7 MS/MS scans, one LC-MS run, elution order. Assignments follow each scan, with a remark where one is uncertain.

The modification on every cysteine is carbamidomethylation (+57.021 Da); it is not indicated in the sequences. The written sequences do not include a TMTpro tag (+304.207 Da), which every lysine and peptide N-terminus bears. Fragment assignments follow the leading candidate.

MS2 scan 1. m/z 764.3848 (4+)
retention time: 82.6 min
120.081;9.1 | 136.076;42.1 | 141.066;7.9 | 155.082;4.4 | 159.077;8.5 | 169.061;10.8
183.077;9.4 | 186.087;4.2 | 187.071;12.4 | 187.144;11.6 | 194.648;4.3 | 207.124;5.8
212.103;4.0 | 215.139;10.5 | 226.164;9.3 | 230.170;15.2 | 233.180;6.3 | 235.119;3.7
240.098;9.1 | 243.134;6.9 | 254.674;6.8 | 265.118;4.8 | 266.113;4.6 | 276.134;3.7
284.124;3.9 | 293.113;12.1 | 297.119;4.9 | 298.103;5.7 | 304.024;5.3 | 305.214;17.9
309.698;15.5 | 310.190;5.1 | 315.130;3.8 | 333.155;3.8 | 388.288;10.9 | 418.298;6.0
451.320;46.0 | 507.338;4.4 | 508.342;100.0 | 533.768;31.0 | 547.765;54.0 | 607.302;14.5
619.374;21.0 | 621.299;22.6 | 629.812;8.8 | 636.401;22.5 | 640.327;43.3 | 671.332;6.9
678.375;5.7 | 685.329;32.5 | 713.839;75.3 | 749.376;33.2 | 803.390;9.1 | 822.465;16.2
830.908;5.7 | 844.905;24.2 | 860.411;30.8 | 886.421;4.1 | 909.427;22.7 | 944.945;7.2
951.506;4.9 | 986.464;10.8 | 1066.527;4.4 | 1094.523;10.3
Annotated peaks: 451.320: y1 +K; 226.164: y1^2; 508.342: y2 +G; 254.674: y2^2; 636.401: y3 +Q; 822.465: y5 +GE; 951.506: y6 +E; 640.327: b3 +GYD; 803.390: b4 +Y; 860.411: b5 +G; 1094.523: b7 +PH; 547.765: b7^2; 621.299: b8^2 +F; 685.329: b9^2 +Q; 713.839: b10^2 +G; 844.905: b12^2 +VY; 909.427: b13^2 +E; 944.945: b14^2 +A; 619.374: y3-17; 310.190: y3-17^2; 986.464: b15-18^2; 1066.527: a7; 155.082: GP internal; 159.077: EG-28 internal; 169.061: EG-18 internal; 186.087: QG internal; 187.071: EG internal; 187.144: TL-28 internal; 207.124: PH-28 internal; 215.139: TL internal; 235.119: PH internal; 243.134: LE internal; 265.118: YE-28 internal; 276.134: FQ internal; 293.113: YE internal; 297.119: GEQ-18 internal; 315.130: GEQ internal; 333.155: FQG internal; 120.081: imm F; 136.076: imm Y; 305.214: whole tag
Call: GYDYGPHFQGVYEATLEGEQGK isolated at M+1
Match confidence: confident, 99%
Formula: C126[13C]14H203N29[15N]4O43
Calculated mass: 3052.5064 Da
Matched intensity: 77%
Cleavages seen: 15 of 21
Stretches of unproven order: G1-D3, P6-H7, V11-Y12, T15-L16, G18-E19

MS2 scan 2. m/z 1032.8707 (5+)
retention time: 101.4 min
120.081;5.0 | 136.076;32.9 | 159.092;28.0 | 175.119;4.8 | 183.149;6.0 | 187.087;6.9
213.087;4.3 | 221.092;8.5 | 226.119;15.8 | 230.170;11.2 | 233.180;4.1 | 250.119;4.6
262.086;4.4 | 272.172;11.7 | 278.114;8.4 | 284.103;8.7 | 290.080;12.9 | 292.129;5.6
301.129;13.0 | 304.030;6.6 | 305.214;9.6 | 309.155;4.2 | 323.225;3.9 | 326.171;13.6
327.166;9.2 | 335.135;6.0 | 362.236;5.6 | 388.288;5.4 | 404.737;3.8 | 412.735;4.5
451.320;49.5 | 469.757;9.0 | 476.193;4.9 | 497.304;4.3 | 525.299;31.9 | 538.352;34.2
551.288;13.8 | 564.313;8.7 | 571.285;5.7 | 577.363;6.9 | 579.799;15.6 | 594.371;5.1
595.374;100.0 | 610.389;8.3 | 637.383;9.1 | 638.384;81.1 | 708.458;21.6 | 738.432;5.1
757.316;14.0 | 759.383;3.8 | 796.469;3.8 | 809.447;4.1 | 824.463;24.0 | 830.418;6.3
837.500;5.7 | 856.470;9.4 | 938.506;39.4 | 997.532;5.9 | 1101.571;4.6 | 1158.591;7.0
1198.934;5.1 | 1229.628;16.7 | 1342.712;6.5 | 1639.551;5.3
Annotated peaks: 451.320: y1 +K; 538.352: y2 +S; 595.374: y3 +G; 708.458: y4 +I; 837.500: y5 +E; 997.532: y6 +C; 362.236: b1 +G; 525.299: b2 +Y; 638.384: b3 +I; 824.463: b4 +W; 938.506: b5 +N; 1101.571: b6 +Y; 1158.591: b7 +G; 1229.628: b8 +A; 1342.712: b9 +I; 577.363: y3-18; 497.304: a2; 610.389: a3; 796.469: a4; 213.087: DP internal; 221.092: YG internal; 226.119: PQ internal; 250.119: NY-28 internal; 262.086: CE-28 internal; 278.114: NY internal; 290.080: CE internal; 292.129: YGA internal; 301.129: WN internal; 309.155: PQT-18 internal; 326.171: DPI internal; 327.166: PQT internal; 335.135: NYG internal; 757.316: PQTWED internal; 136.076: imm Y; 159.092: imm W; 305.214: whole tag
Call: GYIWNYGAIPQTWEDPGHSDEHTGCCGDNDPIDVCEIGSK isolated at M+2
Match confidence: fairly confident, 85%
Alternatives: something unlisted - doubtful, 15%
Formula: C210[13C]14H327N55[15N]4O75S3
Calculated mass: 5157.3101 Da
Matched intensity: 77%
Cleavages seen: 15 of 39
Stretches of unproven order: P10-V34

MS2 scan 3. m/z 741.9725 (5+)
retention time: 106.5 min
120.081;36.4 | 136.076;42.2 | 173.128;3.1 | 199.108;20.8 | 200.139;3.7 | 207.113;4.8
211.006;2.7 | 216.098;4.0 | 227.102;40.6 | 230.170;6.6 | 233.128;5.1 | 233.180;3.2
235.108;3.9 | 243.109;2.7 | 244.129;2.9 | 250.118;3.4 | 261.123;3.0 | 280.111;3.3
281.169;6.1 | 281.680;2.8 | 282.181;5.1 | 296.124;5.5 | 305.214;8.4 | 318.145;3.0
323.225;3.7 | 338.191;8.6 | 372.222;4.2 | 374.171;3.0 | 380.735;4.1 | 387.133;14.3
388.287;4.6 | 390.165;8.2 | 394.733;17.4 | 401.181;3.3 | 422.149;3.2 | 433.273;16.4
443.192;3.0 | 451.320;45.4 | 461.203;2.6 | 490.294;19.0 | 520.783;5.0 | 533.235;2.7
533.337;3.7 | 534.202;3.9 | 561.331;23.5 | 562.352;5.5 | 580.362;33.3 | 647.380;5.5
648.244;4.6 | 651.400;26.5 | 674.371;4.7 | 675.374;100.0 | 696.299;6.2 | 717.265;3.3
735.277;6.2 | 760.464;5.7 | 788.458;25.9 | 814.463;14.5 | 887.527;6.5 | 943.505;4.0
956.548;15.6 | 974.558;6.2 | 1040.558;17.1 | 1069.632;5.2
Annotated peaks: 451.320: y1 +K; 580.362: y2 +E; 651.400: y3 +A; 814.463: y4 +Y; 943.505: y5 +E; 1040.558: y6 +P; 520.783: y6^2; 433.273: b1 +Q; 490.294: b2 +G; 561.331: b3 +A; 675.374: b4 +N; 788.458: b5 +I; 887.527: b6 +V; 974.558: b7 +S; 562.352: y2-18; 281.680: y2-18^2; 956.548: b7-18; 1069.632: b8-18; 533.337: a3; 647.380: a4; 760.464: a5; 199.108: PE-28 internal; 207.113: YA-28 internal; 216.098: TN internal; 227.102: PE internal; 233.128: PY-28 internal; 235.108: YA internal; 243.109: GAN internal; 261.123: PY internal; 318.145: PYG internal; 374.171: FPE internal; 387.133: PEC internal; 390.165: PEY internal; 422.149: CFN internal; 461.203: PEYA internal; 533.235: PYGTN internal; 534.202: PECF internal; 648.244: PECFN internal; 696.299: PYGTNY internal; 735.277: PECFNS internal; 120.081: imm F; 136.076: imm Y; 305.214: whole tag; 282.181: y2-18^2 M+1
Call: QGANIVSLPECFNSPYGTNYFPEYAEK isolated at M+2
Match confidence: confident, 98%
Formula: C156[13C]14H249N35[15N]4O51S
Calculated mass: 3702.8161 Da
Matched intensity: 86%
Cleavages seen: 13 of 26
Stretches of unproven order: L8-F21

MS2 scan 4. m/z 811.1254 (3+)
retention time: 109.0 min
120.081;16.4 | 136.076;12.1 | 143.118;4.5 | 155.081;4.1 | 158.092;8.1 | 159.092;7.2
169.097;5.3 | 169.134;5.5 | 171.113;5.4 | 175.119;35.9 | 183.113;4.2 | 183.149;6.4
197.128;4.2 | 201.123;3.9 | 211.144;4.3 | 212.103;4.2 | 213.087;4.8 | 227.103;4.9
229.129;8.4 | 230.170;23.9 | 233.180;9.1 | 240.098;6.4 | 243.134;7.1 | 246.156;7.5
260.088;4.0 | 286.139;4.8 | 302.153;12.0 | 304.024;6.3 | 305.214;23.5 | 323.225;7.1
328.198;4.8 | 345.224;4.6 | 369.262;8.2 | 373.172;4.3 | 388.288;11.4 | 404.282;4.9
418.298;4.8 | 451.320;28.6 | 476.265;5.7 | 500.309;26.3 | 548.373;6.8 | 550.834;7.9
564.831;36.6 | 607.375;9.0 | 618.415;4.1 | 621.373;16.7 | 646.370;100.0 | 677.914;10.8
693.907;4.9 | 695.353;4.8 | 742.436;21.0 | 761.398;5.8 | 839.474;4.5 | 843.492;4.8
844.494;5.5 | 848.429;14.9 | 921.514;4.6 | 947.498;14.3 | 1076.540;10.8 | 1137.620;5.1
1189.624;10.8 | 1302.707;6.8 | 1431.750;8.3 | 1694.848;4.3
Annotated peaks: 175.119: y1 +R; 246.156: y2 +A; 345.224: y3 +V; 476.265: y4 +M; 646.370: y6 +GI; 761.398: y7 +D; 848.429: y8 +S; 947.498: y9 +V; 1076.540: y10 +E; 1189.624: y11 +L; 1302.707: y12 +I; 1431.750: y13 +E; 369.262: b1^2 +K; 500.309: b3^2 +FD; 564.831: b4^2 +E; 621.373: b5^2 +I; 677.914: b6^2 +L; 742.436: b7^2 +E; 921.514: b11^2; 158.092: y1-17; 229.129: y2-17; 328.198: y3-17; 143.118: GI-28 internal; 171.113: GI internal; 243.134: EI internal; 260.088: SDG internal; 286.139: DGI internal; 302.153: GIM internal; 373.172: SDGI internal; 120.081: imm F; 305.214: whole tag
Call: KFDEILEVSDGIMVAR isolated at M+1
Match confidence: confident, 99%
Formula: C96[13C]14H182N22[15N]4O32S
Calculated mass: 2429.3485 Da
Matched intensity: 66%
Cleavages seen: 14 of 15
Stretches of unproven order: F2-D3

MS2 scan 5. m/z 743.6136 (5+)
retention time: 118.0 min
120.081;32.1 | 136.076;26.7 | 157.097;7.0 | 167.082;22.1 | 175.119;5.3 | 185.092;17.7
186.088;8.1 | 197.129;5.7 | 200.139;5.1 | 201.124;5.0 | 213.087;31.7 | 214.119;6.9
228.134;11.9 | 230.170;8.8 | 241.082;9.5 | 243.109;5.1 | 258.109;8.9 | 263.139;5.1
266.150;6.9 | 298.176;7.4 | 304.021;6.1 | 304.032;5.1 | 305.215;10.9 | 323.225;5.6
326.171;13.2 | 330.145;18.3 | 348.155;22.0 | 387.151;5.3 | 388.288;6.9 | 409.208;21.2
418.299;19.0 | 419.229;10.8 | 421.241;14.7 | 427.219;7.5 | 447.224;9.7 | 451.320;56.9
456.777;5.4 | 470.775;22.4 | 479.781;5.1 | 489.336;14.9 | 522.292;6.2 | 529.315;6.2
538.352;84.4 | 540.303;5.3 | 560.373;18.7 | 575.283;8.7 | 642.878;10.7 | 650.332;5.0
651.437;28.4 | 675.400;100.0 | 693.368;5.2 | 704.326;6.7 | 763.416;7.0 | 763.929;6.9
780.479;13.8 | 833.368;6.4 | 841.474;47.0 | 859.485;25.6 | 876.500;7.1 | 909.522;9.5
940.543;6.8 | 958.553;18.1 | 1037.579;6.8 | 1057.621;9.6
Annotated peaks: 451.320: y1 +K; 958.553: y5; 479.781: y5^2; 1057.621: y6 +V; 529.315: y6^2; 418.299: b1 +L; 675.400: b3 +QE; 876.500: b10^2; 298.176: LSP internal; 330.145: PYS-18 internal; 348.155: PYS internal; 120.081: imm F; 136.076: imm Y; 305.215: whole tag
Call: LQEKLSPPYSSPQEFAQDVGRM(+15.99)FK isolated at M+3
Match confidence: tentative, 45%
Alternatives: something unlisted - tentative, 55%

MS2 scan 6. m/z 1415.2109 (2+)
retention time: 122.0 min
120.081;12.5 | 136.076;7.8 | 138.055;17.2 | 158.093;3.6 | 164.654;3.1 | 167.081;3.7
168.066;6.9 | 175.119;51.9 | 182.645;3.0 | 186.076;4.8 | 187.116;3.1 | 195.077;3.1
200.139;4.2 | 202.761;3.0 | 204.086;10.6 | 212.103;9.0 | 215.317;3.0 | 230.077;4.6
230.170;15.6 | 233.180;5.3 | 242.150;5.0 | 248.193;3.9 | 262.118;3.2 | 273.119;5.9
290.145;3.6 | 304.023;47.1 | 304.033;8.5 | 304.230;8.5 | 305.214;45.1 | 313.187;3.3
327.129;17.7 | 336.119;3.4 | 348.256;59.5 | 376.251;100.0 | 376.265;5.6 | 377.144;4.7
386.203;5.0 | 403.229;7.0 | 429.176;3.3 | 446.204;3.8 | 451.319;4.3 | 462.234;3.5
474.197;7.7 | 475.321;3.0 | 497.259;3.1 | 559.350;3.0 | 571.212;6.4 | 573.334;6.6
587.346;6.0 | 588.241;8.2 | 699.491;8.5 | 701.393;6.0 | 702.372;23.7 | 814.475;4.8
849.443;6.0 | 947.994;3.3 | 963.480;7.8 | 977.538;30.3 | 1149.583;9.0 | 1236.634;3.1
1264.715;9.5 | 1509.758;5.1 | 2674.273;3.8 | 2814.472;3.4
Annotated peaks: 175.119: y1 +R; 290.145: y2 +D; 403.229: y3 +L; 573.334: y5 +AV; 701.393: y6 +Q; 814.475: y7 +I; 977.538: y8 +Y; 1149.583: y10 +GD; 1509.758: y13 +FNV; 376.251: b1 +A; 587.346: b3 +PN; 702.372: b4 +D; 849.443: b5 +F; 963.480: b6 +N; 158.093: y1-17; 273.119: y2-17; 386.203: y3-17; 348.256: a1; 559.350: a3; 212.103: PN internal; 230.077: ND internal; 242.150: LQ internal; 262.118: FN internal; 313.187: IQA internal; 327.129: PND internal; 336.119: GDY internal; 377.144: NDF internal; 474.197: PNDF internal; 588.241: PNDFN internal; 120.081: imm F; 136.076: imm Y; 305.214: whole tag
Call: APNDFNLQDFNVGDYIQAVLDR isolated at M+1
Match confidence: fairly confident, 95%
Formula: C120[13C]7H191N31[15N]2O40
Calculated mass: 2827.4102 Da
Matched intensity: 69%
Cleavages seen: 14 of 21
Stretches of unproven order: P2-N3, L7-D9, F10-V12, G13-D14, A18-V19

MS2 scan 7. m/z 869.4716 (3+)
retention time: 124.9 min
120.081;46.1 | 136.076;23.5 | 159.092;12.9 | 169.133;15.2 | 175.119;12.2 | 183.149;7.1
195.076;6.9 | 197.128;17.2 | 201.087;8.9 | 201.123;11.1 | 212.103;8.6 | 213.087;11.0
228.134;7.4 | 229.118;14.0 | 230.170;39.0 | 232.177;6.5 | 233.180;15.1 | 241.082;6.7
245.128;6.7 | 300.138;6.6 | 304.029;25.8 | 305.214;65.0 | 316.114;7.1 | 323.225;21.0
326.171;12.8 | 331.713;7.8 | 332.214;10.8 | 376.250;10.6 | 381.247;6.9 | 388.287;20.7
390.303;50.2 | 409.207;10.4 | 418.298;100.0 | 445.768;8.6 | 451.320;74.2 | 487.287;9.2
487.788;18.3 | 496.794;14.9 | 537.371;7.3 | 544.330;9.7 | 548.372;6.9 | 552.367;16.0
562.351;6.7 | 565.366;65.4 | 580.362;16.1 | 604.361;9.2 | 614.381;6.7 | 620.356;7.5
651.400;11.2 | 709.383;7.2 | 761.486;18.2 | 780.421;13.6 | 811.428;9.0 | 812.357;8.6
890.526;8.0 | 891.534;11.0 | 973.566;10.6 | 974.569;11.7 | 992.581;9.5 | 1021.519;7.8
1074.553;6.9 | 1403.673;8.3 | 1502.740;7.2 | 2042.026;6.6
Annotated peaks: 451.320: y1 +K; 580.362: y2 +E; 651.400: y3 +A; 811.428: y4 +C; 1403.673: y9; 1502.740: y10 +V; 2042.026: y15; 1021.519: y15^2; 418.298: b1 +I; 565.366: b2 +F; 761.486: b4 +PV; 890.526: b5 +E; 562.351: y2-18; 973.566: b6-18; 390.303: a1; 537.371: a2; 169.133: PV-28 internal; 197.128: PV internal; 201.087: AE internal; 201.123: VE-28 internal; 229.118: VE internal; 245.128: FP internal; 326.171: PVE internal; 120.081: imm F; 305.214: whole tag; 974.569: b6-18 M+1
Call: IFPVETLVEEAIQCAEK + a sodium ion in place of a proton (+21.982 Da) (site open)
Match confidence: fairly confident, 90%

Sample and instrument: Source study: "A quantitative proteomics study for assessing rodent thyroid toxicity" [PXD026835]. Organism(s): Rattus norvegicus. Tissue lysed in RIPA buffer with inhibitors; SP3 digestion with trypsin; TMTpro 16-plex labelling; two fractions; nano-LC (UltiMate 3000, NanoMate ESI) on Q Exactive HF, top-15 data-dependent acquisition. Recorded for this sample: strain: Wistar (RjHan:WI), male; material: liver; fraction: 2. Enzyme used for proteolysis: trypsin. Mass spectrometer Q Exactive HF, fragmentation HCD.